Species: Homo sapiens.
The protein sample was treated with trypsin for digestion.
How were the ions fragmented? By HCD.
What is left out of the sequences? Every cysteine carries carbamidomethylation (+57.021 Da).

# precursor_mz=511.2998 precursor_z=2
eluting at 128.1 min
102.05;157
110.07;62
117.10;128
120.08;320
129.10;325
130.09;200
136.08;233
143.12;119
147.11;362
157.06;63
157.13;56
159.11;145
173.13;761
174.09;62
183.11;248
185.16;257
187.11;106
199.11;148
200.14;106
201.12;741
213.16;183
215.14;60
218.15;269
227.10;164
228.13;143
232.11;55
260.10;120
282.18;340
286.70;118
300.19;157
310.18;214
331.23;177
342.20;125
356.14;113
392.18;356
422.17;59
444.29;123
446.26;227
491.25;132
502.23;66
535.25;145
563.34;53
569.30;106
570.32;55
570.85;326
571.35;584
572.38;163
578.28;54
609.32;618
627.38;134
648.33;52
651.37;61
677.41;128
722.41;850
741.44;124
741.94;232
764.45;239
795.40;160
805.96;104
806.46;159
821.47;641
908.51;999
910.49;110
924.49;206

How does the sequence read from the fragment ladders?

The precursor ion at m/z 511.2998 carries charge 2+, so its neutral mass is 1020.585 Da.

The y series goes from the C-terminus, and its starting value is water plus a proton (19.018):
y1 147.11: +128.09 = K
y2 218.15: +71.04 = A
y3 331.23: +113.08 = L/I
y4 446.26: +115.03 = D
y5 609.32: +163.06 = Y
y6 722.41: +113.09 = L/I
y7 821.47: +99.06 = V
y8 908.51: +87.04 = S
From the final y ion to the full peptide (MH+): 113.08 = L/I

b ions read from the N-terminal end; the starting point is a proton (1.007):
b2 201.12: +200.11 = possibly L/I + S, or T + V (order not shown)
b3 300.19: +99.07 = V

The matched peptide reads ISVLYDIAK and has a calculated mass of 1020.586 Da. These steps cannot tell L from I.

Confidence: 99%
Peak assignments:
* 908.51 = y8
* 722.41 = y6
* 173.13 = a2
* 201.12 = b2
* 821.47 = y7
* 609.32 = y5
* 147.11 = y1
* 392.18 = internal LYD
* 282.18 = b3-H2O
* 129.10 = y1-H2O
* 218.15 = y2
* 185.16 = internal VL-CO
* 183.11 = b2-H2O
* 136.08 = immonium Y
* 446.26 = y4
* 130.09 = y1-NH3
* 213.16 = internal VL
* 331.23 = y3
* 300.19 = b3
* 159.11 = internal SV-CO
* 491.25 = internal VLYD
* 187.11 = internal SV
* 200.14 = y2-H2O